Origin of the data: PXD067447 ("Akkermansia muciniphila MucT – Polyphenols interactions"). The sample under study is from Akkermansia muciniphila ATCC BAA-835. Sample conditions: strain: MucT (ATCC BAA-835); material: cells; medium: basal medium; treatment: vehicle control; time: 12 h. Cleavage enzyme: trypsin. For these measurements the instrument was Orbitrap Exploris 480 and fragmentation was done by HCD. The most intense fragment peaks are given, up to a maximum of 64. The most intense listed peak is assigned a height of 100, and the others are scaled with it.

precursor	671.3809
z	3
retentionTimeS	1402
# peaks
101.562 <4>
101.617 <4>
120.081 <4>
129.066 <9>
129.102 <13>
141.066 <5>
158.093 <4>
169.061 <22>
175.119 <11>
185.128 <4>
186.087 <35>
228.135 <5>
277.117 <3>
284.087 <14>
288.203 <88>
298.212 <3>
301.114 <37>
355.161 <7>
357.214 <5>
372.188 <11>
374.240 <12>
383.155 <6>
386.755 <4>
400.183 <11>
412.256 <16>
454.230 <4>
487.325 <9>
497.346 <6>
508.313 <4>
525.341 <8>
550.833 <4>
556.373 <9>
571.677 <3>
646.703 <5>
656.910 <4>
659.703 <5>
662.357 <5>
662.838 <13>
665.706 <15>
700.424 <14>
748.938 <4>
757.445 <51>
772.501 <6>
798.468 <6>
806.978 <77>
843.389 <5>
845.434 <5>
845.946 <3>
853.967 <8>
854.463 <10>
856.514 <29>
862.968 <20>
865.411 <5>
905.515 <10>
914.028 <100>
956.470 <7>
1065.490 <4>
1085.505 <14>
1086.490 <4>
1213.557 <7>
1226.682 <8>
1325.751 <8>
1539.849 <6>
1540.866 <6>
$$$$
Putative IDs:
1) GQDVVNSIVRGDKIKDIR: confident, 99%
Chemical formula: C85H150N28O28; Monoisotopic mass: 2011.1174 Da; Precursor error: +1.7 ppm; Intensity explained: 71%; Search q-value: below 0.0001; Taxon: Akkermansia muciniphila; Precursor neutral mass: 2011.121 Da; Order not shown by the fragments: G1-Q2, I8-V9, R10-D12, K13-D16
What each peak is: a2 at 158.093, b2-NH3 at 169.061, y1 at 175.119, b2 at 186.087, b3-NH3 at 284.087, y2 at 288.203, b3 at 301.114, internal DKI at 357.214, a4 at 372.188, b4-NH3 at 383.155, y6 2+ at 386.755, b4 at 400.183, y9 2+ at 550.833, y11 2+ at 656.910, parent-NH3 3+ at 665.706, y12 2+ at 700.424, y13-NH3 2+ at 748.938, y13 2+ at 757.445, y6 at 772.501, y14-NH3 2+ at 798.468, y14 2+ at 806.978, b16-H2O 2+ at 853.967, b16-NH3 2+ at 854.463, y15 2+ at 856.514, b16 2+ at 862.968, y16-NH3 2+ at 905.515, y16 2+ at 914.028